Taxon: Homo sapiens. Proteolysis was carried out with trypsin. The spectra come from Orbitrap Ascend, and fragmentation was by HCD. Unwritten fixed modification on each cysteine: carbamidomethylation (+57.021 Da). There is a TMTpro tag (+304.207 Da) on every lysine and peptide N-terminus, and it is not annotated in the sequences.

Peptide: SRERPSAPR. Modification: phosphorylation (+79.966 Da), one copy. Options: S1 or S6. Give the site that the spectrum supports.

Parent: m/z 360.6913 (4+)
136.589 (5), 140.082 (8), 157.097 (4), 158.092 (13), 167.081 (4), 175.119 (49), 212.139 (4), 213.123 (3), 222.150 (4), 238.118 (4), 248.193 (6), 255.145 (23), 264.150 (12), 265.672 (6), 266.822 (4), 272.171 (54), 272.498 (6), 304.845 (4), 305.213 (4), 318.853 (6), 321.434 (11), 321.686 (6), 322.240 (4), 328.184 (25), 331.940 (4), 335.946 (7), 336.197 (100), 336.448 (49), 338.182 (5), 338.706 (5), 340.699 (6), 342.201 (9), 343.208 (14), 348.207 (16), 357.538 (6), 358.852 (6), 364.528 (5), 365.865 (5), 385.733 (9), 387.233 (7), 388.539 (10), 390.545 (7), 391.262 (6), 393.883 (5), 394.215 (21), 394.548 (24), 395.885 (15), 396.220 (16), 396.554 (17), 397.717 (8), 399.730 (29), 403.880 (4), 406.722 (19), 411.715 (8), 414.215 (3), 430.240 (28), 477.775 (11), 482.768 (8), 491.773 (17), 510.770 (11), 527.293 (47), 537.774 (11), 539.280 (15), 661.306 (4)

The modified site is S1, giving S[Phospho]RERPSAPR. When tested against y7 2+ at 406.722, y4 at 430.240 and y5 at 527.293, the placement at S1 holds and the placement at S6 does not.

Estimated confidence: 0.99
Ion assignments:
136.589  y2 2+
158.092  y1-NH3
175.119  y1
255.145  y2-NH3
264.150  y5 2+
265.672  b2-H3PO4 2+
272.171  y2
305.213  tag ion
336.197  precursor-H3PO4 4+
336.448  precursor-H3PO4 4+ isotope
342.201  y6 2+
343.208  y3
397.717  y7-H2O 2+
406.722  y7 2+
430.240  y4
527.293  y5